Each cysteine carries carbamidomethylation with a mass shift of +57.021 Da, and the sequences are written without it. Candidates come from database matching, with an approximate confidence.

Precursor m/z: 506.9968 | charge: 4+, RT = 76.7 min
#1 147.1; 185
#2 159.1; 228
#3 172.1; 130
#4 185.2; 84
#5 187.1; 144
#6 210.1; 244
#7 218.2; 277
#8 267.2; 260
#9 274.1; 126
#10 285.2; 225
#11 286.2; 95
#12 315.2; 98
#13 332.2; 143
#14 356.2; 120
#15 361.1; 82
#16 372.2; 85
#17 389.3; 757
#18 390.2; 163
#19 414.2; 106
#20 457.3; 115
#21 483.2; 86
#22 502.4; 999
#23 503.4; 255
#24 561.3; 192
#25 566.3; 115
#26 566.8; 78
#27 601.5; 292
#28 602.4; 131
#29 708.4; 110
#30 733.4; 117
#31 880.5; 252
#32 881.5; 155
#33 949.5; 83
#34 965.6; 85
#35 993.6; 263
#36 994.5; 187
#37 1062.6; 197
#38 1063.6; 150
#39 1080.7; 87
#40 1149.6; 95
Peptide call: FFEHFGDLSSADAVLGNAK
Assignment confidence: confident, 99%
Chemical formula: C92H133N23O29 | Monoisotopic mass: 2023.9640 Da | Error: -2.9 ppm | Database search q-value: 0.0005 | Neutral mass: 2023.958 Da | Residues the ladder does not order: F1-H4, G6-D7, S10-A13
Ions assigned:
147.1 → y1
218.2 → y2
267.2 → a2
315.2 → y3-NH3
332.2 → y3
389.3 → y4
390.2 → y4 M+1
502.4 → y5
503.4 → y5 M+1
561.3 → b4
601.5 → y6
602.4 → y6 M+1
708.4 → b5
733.4 → y15 2+
880.5 → b7
881.5 → b7 M+1
993.6 → b8
994.5 → b8 M+1
1062.6 → b9-H2O
1063.6 → b9-H2O M+1
1080.7 → b9
1149.6 → b10-H2O

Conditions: Peptides were produced with trypsin as the protease. The fragmentation method was HCD. Expect fragment mass errors of up to 0.5 m/z.